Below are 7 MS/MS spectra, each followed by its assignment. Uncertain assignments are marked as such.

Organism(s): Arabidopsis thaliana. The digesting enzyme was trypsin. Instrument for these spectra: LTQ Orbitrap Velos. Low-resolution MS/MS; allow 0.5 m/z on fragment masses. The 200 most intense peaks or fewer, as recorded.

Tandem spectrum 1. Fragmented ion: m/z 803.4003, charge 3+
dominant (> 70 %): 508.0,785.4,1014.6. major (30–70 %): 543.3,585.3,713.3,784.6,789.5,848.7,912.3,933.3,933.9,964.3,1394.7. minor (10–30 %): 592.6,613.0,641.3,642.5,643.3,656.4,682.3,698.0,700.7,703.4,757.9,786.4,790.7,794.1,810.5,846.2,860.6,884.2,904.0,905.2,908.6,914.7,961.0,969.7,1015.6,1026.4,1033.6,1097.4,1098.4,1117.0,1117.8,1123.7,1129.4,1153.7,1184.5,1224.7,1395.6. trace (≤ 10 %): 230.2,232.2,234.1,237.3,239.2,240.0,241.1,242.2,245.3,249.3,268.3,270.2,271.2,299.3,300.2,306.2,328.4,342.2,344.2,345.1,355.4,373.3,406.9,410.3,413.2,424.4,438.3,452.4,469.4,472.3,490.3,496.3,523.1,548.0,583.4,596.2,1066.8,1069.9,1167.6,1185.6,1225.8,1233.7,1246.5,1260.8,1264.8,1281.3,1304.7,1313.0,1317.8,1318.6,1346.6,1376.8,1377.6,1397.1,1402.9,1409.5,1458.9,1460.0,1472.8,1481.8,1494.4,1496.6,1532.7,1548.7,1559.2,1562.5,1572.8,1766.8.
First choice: (pyro)-QPDNFQPSEASPIPGAFVPGLTR
Match probability: 99%
Mods: cyclisation to pyroglutamate on the N-terminus | Chemical formula: C109H162N28O34 | Mass error: -0.7 ppm | Share of listed intensity explained: 52% | Backbone bonds with an ion: 12 of 22
Peak assignments:
438.3	b4
508.0	y10^2
543.3	y5
585.3	b5
592.6	b11^2
613.0	y12^2
641.3	b12^2
642.5	y6
656.4	y13^2
698.0	b13^2
713.3	b6
789.5	y7
810.5	b16^2
848.7	y17^2
860.6	y8
884.2	b17^2
912.3	y18^2
933.3	b18^2
1014.6	y10
1015.6	y10+i
1026.4	b9
1097.4	b10
1098.4	b10+i
1184.5	b11
1185.6	b11+i
1224.7	y12
1225.8	y12+i
1377.6	b13-NH3
1394.7	b13
1395.6	b13+i
1548.7	b15
1766.8	b17

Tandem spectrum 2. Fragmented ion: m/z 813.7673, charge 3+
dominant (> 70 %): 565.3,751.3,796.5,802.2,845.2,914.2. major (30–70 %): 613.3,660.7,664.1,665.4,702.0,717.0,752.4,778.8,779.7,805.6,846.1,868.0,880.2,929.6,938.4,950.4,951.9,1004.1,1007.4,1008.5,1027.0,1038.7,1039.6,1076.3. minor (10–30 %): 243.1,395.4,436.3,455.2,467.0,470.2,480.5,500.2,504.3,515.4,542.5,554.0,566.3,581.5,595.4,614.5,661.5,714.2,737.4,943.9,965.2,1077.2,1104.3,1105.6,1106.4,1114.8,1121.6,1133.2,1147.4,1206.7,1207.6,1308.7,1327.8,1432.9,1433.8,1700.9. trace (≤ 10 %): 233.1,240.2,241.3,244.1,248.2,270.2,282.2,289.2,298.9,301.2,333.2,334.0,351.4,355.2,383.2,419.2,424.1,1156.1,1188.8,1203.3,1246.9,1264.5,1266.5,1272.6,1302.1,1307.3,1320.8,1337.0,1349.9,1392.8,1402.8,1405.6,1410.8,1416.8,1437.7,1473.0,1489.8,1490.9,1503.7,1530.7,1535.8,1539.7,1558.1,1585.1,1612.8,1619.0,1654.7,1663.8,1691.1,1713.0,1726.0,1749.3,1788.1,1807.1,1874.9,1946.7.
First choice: IVLDTAPDNVPALLGQASVEFNR
Match probability: 99%
Mods: none | Chemical formula: C108H175N29O35 | Mass error: -0.2 ppm | Share of listed intensity explained: 42% | Backbone bonds with an ion: 12 of 22
Peak assignments:
289.2	y2
419.2	y3-NH3
436.3	y3
470.2	b9^2
504.3	y9^2
565.3	y4
566.3	y4+i
613.3	b6
614.5	b6+i
660.7	b13^2
717.0	b14^2
751.3	y6
752.4	y6+i
845.2	b17^2
914.2	y17^2
938.4	b19^2
950.4	y8
1007.4	y9
1008.5	y9+i
1038.7	b10
1039.6	b10+i
1076.3	b21^2
1133.2	b22^2
1206.7	b12
1432.9	b14
1433.8	b14+i
1489.8	b15
1490.9	b15+i
1874.9	b19

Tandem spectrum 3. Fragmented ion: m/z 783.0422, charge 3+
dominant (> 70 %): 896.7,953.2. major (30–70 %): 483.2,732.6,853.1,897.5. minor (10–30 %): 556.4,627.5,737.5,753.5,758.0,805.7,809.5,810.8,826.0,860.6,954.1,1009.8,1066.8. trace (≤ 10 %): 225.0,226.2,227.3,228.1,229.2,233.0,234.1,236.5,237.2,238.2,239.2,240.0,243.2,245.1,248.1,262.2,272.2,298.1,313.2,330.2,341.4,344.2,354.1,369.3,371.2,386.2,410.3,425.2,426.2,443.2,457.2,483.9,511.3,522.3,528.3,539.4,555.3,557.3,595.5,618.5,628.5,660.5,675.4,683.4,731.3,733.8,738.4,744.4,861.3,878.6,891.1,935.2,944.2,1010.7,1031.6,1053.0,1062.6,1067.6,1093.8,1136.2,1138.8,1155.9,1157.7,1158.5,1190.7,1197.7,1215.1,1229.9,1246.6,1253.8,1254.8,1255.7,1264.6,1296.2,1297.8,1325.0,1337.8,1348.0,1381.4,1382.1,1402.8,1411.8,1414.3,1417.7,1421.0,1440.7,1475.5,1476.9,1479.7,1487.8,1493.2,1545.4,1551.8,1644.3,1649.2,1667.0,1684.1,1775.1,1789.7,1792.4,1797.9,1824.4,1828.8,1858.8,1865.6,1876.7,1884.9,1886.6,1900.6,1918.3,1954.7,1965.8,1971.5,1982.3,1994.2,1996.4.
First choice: SQNLLSSSGGYPAGSLM(ox)SHAGGPR
Match probability: 99%
Mods: oxidation on M17 | Chemical formula: C97H155N31O35S | Mass error: +1.1 ppm | Share of listed intensity explained: 47% | Backbone bonds with an ion: 10 of 23
Peak assignments:
369.3	y4-NH3
386.2	y4
425.2	b4-H2O
443.2	b4
457.2	y5
528.3	a5
539.4	b5-NH3
556.4	b5
557.3	b5+i
618.5	y13-H2O^2
627.5	y13^2
660.5	b14^2
737.5	y15^2
809.5	y17^2
853.1	y18^2
896.7	y19^2
953.2	y20^2
1009.8	y21^2 or b21^2
1066.8	y22^2
1067.6	y11-H2O
1253.8	y13
1254.8	y13+i

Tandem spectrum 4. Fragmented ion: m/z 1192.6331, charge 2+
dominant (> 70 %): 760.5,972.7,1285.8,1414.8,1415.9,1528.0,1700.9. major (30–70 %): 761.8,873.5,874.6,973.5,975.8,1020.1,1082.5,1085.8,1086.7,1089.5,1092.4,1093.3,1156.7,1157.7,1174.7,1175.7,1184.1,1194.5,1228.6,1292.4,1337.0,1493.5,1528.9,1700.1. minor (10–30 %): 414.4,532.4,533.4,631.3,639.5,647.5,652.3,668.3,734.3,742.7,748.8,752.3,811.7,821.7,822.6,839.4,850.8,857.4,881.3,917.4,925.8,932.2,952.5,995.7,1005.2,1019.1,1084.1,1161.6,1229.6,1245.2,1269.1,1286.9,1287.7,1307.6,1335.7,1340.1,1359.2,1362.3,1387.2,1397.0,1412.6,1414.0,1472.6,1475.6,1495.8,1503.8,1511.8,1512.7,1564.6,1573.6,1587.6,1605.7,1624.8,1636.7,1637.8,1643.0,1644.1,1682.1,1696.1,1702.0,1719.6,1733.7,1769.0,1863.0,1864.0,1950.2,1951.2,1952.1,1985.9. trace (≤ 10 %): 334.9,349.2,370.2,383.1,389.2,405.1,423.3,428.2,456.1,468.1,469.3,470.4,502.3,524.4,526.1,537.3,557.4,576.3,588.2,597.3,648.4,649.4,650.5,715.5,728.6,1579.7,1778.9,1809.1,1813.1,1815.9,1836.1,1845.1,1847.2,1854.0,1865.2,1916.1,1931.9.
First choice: SLFSSYGDLEEAIVILDKVTGK
Match probability: 99%
Mods: none | Chemical formula: C108H174N24O36 | Mass error: -0.3 ppm | Share of listed intensity explained: 49% | Backbone bonds with an ion: 15 of 21
Peak assignments:
532.4	y5
647.5	y6
760.5	y7
839.4	b8-H2O
850.8	y16^2
857.4	b8
873.5	y8
874.6	y8+i
932.2	y17^2
952.5	b9-H2O
972.7	y9
973.5	y9+i
975.8	y18^2
1019.1	y19^2
1085.8	y10
1156.7	y11
1157.7	y11+i
1184.1	p-H2O^2
1228.6	b11
1229.6	b11+i
1285.8	y12
1286.9	y12+i
1412.6	b13
1414.8	y13
1415.9	y13+i
1511.8	b14
1528.0	y14
1528.9	y14+i
1624.8	b15
1643.0	y15
1644.1	y15+i
1682.1	y16-H2O
1700.1	y16
1700.9	y16+i
1836.1	b17-NH3
1845.1	y17-H2O
1863.0	y17
1864.0	y17+i
1931.9	y18-H2O
1950.2	y18
1951.2	y18+i

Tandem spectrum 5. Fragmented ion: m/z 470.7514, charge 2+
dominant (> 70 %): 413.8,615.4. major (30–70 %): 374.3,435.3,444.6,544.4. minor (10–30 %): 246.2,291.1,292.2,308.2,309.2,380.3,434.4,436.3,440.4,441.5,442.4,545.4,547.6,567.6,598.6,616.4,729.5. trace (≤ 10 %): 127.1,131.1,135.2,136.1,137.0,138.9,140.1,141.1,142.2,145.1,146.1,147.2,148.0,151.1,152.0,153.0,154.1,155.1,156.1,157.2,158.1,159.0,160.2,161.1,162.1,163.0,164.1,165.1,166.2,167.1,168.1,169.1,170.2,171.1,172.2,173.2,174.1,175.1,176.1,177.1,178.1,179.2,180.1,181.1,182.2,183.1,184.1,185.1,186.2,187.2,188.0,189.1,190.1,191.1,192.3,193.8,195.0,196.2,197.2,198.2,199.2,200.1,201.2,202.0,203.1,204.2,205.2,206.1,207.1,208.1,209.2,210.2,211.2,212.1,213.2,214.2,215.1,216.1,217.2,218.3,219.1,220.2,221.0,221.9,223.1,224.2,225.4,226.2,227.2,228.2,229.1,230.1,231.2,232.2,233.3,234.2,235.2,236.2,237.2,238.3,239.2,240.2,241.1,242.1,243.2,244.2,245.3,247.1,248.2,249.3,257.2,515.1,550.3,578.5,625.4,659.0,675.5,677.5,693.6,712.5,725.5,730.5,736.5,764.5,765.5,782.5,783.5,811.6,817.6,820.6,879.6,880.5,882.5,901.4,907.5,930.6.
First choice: NPNAAVQAR
Match probability: 95%
Mods: none | Chemical formula: C38H65N15O13 | Mass error: -0.4 ppm | Share of listed intensity explained: 45% | Backbone bonds with an ion: 7 of 8
Peak assignments:
158.1	y1-NH3
175.1	y1
195.0	b2-NH3
212.1	b2
229.1	y2-NH3
246.2	y2
308.2	b3-H2O
309.2	b3-NH3
374.3	y3
413.8	y8^2
544.4	y5
545.4	y5+i
550.3	b6-NH3
615.4	y6
616.4	y6+i
677.5	b7-H2O
712.5	y7-NH3
729.5	y7
730.5	y7+i

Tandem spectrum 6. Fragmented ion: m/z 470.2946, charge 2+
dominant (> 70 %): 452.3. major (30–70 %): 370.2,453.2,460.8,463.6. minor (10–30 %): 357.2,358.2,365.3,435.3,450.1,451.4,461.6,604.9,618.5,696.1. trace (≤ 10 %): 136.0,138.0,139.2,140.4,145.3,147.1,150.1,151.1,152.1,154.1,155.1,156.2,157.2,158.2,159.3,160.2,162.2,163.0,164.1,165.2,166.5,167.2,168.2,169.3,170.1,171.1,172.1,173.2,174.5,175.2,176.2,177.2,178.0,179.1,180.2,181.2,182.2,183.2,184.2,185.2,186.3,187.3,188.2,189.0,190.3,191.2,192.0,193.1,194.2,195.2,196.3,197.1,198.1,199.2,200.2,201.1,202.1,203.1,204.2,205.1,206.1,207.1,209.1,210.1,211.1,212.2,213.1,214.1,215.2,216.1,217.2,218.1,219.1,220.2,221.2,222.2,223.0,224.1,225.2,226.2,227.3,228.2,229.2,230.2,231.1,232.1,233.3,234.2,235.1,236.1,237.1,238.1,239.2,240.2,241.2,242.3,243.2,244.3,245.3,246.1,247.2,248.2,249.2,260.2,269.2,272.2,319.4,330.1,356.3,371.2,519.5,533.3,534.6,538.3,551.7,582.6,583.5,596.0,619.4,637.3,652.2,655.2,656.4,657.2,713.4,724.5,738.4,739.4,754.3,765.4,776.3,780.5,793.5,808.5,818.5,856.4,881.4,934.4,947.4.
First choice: no confident match

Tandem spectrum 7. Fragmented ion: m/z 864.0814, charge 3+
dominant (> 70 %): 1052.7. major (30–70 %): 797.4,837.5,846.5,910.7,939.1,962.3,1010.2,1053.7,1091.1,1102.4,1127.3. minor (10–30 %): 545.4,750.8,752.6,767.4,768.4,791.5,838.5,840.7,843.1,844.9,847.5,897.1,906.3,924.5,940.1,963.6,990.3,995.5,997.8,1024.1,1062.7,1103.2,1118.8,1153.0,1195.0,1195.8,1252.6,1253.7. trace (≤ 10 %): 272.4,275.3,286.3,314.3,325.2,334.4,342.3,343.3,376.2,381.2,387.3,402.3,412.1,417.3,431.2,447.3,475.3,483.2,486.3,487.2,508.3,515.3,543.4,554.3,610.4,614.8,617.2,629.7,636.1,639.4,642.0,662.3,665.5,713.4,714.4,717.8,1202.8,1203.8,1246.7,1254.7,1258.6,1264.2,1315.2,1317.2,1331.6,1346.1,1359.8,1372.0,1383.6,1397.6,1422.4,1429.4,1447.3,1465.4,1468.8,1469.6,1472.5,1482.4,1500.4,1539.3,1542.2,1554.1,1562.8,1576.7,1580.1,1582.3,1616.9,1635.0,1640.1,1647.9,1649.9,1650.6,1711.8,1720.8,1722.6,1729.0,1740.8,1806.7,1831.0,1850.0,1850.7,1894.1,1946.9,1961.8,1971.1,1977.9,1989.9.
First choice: no confident match